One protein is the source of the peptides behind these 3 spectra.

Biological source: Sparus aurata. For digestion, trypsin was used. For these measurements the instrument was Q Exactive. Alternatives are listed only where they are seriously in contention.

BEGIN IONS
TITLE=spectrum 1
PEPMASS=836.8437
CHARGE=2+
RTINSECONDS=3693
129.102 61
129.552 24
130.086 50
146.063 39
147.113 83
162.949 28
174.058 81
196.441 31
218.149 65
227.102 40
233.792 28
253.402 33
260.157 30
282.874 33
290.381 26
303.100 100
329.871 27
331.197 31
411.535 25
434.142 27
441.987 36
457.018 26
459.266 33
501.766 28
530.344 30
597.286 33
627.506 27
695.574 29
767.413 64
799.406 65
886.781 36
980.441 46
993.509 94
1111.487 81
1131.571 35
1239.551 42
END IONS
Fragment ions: 129.102 y1-H2O, 130.086 y1-NH3, 146.063 a1, 147.113 y1, 174.058 b1, 218.149 y2, 303.100 b2, 434.142 b3, 980.441 y9, 1111.487 y10, 1239.551 y11
Putative IDs:
* (ac)-MEMQMGERDSSMAK: very strong

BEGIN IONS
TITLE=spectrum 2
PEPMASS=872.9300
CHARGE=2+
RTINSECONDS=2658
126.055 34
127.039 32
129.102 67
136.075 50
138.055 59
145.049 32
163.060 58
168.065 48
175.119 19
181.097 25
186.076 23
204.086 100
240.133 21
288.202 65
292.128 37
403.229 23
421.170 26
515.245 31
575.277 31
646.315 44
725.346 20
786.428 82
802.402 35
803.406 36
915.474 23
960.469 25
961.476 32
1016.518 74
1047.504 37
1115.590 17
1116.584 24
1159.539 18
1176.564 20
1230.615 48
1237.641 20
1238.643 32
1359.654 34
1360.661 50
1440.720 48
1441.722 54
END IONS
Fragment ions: 175.119 y1, 288.202 y2, 515.245 b5, 786.428 y7, 915.474 y8, 1016.518 y9, 1115.590 y10, 1230.615 y11, 1359.654 y12, 1360.661 y12+i
Putative IDs:
* AGEKEDVTEPAVC(cam)ALR: very strong
Likely co-fragmented peptide: YQEM(ox)QSSAGVAGDDLR, 2+, precursor 871.89. Ions: 292.128 b2, 403.229 y3, 421.170 b3, 575.277 y5, 646.315 y6, 802.402 y8, 960.469 y10, 1047.504 y11

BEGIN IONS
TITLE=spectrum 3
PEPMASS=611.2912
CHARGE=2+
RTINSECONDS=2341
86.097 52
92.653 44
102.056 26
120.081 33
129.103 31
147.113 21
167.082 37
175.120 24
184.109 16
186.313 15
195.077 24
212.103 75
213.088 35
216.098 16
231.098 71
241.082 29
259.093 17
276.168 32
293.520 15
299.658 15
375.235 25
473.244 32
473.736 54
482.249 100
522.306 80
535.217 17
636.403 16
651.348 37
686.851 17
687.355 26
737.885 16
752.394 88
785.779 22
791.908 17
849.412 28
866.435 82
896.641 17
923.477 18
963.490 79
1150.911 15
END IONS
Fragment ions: 102.056 a1, 120.081 imm. F, 175.120 y1, 184.109 int(PN-CO), 212.103 int(PN), 216.098 int(NT), 231.098 a2, 241.082 b2-H2O, 259.093 b2, 276.168 y2, 375.235 y3, 473.244 y8-H2O²⁺, 473.736 y8-NH3²⁺, 482.249 y8²⁺, 522.306 y4, 651.348 y5, 752.394 y6, 849.412 y7-NH3, 866.435 y7, 963.490 y8
Putative IDs:
* EEPNTEFVTR: very strong

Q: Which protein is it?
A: Junction plakoglobin a (JUP, A0A671TTF4).

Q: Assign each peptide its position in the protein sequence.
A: MEMQMGERDSSMAK (1-14), EEPNTEFVTR (59-68), AGEKEDVTEPAVCALR (432-447).

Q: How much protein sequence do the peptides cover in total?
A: 6%, that is 40 of 724 residues.